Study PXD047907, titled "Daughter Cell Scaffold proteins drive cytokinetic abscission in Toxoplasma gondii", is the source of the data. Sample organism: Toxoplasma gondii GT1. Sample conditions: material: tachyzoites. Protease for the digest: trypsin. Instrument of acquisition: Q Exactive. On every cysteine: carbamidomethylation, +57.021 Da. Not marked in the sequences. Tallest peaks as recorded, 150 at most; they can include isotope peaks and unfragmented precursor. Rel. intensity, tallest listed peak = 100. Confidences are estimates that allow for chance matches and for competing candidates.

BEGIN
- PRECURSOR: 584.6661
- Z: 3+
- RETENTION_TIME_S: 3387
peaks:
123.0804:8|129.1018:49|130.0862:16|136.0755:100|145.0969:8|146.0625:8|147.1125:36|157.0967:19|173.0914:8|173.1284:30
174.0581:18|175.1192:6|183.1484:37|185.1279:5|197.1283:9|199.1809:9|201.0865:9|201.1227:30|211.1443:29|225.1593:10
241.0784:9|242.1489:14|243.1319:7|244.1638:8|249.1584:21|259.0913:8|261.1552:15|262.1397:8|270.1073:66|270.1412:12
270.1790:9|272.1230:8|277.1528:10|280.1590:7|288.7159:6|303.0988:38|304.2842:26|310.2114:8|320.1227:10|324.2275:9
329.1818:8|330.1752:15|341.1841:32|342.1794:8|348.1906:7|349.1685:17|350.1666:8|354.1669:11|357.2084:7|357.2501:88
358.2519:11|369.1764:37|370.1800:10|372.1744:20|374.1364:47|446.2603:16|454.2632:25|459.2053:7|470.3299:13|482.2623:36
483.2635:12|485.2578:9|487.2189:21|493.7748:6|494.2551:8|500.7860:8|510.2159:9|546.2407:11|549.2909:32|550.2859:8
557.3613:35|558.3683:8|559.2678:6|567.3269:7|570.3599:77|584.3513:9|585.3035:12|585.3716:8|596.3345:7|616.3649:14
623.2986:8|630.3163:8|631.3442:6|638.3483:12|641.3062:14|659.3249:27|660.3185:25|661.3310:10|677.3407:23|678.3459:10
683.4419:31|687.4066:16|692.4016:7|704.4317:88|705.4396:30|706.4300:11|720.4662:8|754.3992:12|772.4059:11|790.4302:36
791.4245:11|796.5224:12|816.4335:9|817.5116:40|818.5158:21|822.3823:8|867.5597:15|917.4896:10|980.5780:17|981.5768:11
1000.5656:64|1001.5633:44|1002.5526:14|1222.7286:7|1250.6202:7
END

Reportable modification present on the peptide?
The answer is no.

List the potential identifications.
ISSIEEIYLFSLPIK [99%]

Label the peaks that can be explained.
  129.1018 y1-H2O
  130.0862 y1-NH3
  136.0755 immonium Y
  147.1125 y1
  173.1284 a2
  201.1227 b2
  270.1412 b3-H2O
  270.1790 y5-H2O 2+
  324.2275 internal-LPI
  348.1906 internal-LFS
  354.1669 internal-IEE-H2O
  357.2501 y3
  358.2519 y3 iso1
  372.1744 internal-IEE
  459.2053 internal-SIEE
  470.3299 y4
  485.2578 internal-IEEI
  557.3613 y5
  558.3683 y5 iso1
  641.3062 b6-H2O
  659.3249 b6
  687.4066 y6-NH3
  704.4317 y6
  705.4396 y6 iso1
  754.3992 b7-H2O
  772.4059 b7
  817.5116 y7
  818.5158 y7 iso1
  980.5780 y8
  981.5768 y8 iso1
  1222.7286 y10

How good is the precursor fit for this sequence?
The deviation from the calculated m/z of 584.6658 is +0.4 ppm.

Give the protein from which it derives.
Small ribosomal subunit protein uS5 (TGGT1_305520, A0A125YUG2), residues 52 to 66.

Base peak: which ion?
Ion: immonium Y. m/z: 136.0755. Corresponds to the immonium ion of tyrosine.